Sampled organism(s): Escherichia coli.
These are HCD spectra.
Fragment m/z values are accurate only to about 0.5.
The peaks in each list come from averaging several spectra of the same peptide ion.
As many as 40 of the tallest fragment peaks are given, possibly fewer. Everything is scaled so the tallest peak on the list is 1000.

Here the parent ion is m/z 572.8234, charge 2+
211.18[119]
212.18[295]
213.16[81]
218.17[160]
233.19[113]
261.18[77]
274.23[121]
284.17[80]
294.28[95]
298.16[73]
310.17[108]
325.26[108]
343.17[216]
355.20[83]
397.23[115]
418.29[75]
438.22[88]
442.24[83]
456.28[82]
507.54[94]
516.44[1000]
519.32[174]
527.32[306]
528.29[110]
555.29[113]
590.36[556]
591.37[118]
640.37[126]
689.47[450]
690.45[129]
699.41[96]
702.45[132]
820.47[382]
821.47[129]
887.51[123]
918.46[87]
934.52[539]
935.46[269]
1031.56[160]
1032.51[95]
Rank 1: LPNMVATSLAK (0.99)
Explained intensity: 70%
Source protein: Glycine--tRNA ligase beta subunit (glyS, P00961)
Organism: Escherichia coli
Stretches of unproven order: S8-L9, A10-K11
Peak labels:
m/z 516.44: y10^2+
m/z 590.36: y6
m/z 934.52: y9
m/z 689.47: y7
m/z 820.47: y8
m/z 527.32: a5
m/z 935.46: y9 M+1
m/z 519.32: y5
m/z 218.17: y2
m/z 1031.56: y10
m/z 690.45: y7 M+1
m/z 821.47: y8 M+1
m/z 211.18: b2
m/z 591.37: y6 M+1
m/z 555.29: b5
m/z 325.26: b3
m/z 699.41: a7
m/z 1032.51: y10 M+1
m/z 438.22: b4-H2O
m/z 456.28: b4
m/z 418.29: y4